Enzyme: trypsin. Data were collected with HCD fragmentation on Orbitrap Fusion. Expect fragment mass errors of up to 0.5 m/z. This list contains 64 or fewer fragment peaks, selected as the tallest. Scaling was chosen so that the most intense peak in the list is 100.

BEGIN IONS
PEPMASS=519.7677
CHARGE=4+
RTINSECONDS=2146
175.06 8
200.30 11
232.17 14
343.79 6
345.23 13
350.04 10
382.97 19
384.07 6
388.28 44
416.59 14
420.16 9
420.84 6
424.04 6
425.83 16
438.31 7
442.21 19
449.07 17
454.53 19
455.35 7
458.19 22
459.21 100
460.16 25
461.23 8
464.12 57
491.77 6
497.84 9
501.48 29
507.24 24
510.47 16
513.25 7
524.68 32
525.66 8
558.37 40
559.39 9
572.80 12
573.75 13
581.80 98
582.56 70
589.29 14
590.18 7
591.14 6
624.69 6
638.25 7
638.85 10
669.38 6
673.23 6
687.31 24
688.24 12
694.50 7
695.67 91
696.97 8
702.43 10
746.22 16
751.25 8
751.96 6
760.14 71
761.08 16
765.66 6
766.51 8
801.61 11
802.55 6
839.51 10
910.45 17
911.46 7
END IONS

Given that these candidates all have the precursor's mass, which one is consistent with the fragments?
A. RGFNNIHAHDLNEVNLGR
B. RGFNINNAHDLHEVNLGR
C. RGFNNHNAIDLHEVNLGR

A; RGFNNIHAHDLNEVNLGR.

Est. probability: 0.99
Explained peaks: y1 175.06 | y2 232.17 | y3 345.23 | b9+++ 350.04 | b10+++ 388.28 | y4-NH3 442.21 | y4 459.21 | y4 M+1 460.16 | b12+++ 464.12 | b9++ 524.68 | y5 558.37 | y5 M+1 559.39 | b10-H2O++ or y15+++ 572.80 | b10++ 581.80 | b5 589.29 | b5 M+1 590.18 | b11++ 638.25 | y6-H2O 669.38 | y6 687.31 | y6 M+1 688.24 | b12++ 695.67 | b6 702.43 | b13++ 760.14 | y14++ 801.61 | b7 839.51 | b8 910.45 | b8 M+1 911.46